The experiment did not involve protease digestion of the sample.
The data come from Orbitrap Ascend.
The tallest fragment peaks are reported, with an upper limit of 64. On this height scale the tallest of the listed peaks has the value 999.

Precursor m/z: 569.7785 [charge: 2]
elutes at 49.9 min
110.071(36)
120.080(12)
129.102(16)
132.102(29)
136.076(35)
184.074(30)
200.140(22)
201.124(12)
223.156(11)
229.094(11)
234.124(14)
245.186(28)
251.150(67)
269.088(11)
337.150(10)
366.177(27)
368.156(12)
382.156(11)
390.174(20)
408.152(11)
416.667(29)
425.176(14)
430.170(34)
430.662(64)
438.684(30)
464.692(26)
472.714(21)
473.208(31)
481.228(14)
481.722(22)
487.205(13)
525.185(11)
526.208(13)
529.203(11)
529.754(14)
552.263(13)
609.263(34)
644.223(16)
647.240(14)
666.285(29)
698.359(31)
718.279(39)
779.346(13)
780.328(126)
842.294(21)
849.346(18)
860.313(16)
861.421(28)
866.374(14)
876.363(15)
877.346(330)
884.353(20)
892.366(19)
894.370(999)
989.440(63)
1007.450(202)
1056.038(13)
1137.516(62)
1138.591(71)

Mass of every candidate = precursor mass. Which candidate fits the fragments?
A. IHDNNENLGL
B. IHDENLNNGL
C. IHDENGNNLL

Answer: C
b and y ions with a match: 4 for A, 5 for B and 9 for C.

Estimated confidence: 99%
What each peak is: b8 894.370; b8-NH3 877.346; b9 1007.450; b7 780.328; b2 251.150; b9-H2O 989.440; imm H 110.071; b5 609.263; b8-H2O++ 438.684; y1 132.102; b6 666.285; y2 245.186; b3 366.177; b8-H2O 876.363; a8 866.374; internal NN 229.094; b7-NH3++ 382.156; a2 223.156